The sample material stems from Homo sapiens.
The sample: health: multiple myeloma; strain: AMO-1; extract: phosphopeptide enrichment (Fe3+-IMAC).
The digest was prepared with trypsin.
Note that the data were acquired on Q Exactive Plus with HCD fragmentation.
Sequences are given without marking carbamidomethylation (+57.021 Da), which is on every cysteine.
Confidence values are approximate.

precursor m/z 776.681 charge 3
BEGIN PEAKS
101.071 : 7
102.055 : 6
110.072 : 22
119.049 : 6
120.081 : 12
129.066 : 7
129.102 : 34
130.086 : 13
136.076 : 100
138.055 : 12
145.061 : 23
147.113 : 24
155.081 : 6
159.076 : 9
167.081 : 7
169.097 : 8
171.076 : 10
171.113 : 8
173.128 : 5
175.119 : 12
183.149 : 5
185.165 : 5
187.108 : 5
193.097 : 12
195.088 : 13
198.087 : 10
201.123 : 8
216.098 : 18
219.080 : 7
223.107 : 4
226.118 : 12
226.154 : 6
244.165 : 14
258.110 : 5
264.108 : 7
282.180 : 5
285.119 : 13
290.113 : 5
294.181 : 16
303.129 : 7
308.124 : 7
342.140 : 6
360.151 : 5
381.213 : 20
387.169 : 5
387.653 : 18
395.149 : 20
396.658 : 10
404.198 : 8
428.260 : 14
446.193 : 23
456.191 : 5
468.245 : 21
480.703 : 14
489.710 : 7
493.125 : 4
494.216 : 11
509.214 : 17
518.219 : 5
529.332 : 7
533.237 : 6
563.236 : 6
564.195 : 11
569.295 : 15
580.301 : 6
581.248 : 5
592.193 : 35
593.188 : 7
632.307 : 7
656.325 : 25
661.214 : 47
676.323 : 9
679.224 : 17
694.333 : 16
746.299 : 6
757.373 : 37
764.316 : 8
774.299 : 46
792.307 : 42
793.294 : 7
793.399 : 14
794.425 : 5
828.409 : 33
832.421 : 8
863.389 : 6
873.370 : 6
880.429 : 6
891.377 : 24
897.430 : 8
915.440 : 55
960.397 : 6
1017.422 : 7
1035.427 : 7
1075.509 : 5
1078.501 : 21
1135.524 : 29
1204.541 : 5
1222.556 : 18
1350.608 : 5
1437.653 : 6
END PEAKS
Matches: {"HGS[+79.9663]MVSLVSGASGYSATSTSSFK": "99%"}
PTMs: phosphorylation on S3
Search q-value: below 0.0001
Taxon: Homo sapiens
What each peak is:
101.071	int(GA-CO)
110.072	immonium H
120.081	immonium F
129.066	int(GA)
129.102	y1-H2O
130.086	y1-NH3
136.076	immonium Y
145.061	int(SG)
147.113	y1
159.076	int(AS)
169.097	int(VS-H2O)
173.128	int(SL-CO)
187.108	int(VS)
195.088	b2
198.087	int(SGA-H2O)
201.123	int(SL)
216.098	int(SGA)
264.108	b3-H3PO4
290.113	int(SGY-H2O)
294.181	y2
303.129	int(SGAS)
308.124	int(SGY)
381.213	y3
387.653	b7-H2O++
395.149	b4-H3PO4
396.658	b7++
446.193	b8++
468.245	y4
480.703	b9-H2O++
489.710	b9++
493.125	b4
494.216	b5-H3PO4
509.214	b10-H2O++
518.219	b10++
564.195	a5
569.295	y5
581.248	b6-H3PO4
592.193	b5
656.325	y6
661.214	b6-H2O
679.224	b6
694.333	b7-H3PO4
757.373	y7
764.316	a7
774.299	b7-H2O
792.307	b7
793.399	b8-H3PO4
828.409	y8
863.389	a8
873.370	b8-H2O
880.429	b9-H3PO4
891.377	b8
897.430	y9-H2O
915.440	y9
960.397	b9-H2O
1017.422	b10-H2O
1035.427	b10
1078.501	y10
1135.524	y11
1204.541	y12-H2O
1222.556	y12
1350.608	y14
1437.653	y15